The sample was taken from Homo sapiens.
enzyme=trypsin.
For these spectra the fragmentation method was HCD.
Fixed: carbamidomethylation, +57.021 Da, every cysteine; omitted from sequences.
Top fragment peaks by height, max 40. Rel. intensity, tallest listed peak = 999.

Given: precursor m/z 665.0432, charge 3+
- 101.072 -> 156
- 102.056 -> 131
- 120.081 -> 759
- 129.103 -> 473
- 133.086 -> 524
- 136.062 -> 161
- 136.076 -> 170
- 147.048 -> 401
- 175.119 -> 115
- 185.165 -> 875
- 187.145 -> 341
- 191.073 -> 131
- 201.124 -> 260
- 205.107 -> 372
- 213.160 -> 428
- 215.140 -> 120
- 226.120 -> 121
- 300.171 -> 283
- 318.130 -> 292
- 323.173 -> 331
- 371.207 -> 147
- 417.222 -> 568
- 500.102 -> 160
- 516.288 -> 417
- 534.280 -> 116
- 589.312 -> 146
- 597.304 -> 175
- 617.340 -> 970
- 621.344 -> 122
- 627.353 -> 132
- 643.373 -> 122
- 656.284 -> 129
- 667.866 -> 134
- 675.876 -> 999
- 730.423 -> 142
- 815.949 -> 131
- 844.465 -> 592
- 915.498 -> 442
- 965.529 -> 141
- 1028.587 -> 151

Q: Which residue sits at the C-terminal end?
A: R, that is, arginine.

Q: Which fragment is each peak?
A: imm Q (101.072), y1 (175.119), a2 (185.165), int. LT-28 (187.145), int. VT (201.124), b2 (213.160), int. LT (215.140), int. PQ (226.120), y6-18^2 (300.171), int. TTD (318.130), int. PPQ (323.173), y4 (417.222), y5 (516.288), y6 (617.340), y12^2 (627.353), b6 (643.373), y13^2 (675.876), y7 (730.423), y8 (844.465), y9 (915.498), b9 (965.529), y10 (1028.587)

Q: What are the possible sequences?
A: LVTTDLPPQLANLTVANGR [99%]

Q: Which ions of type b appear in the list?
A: b2, b6 and b9.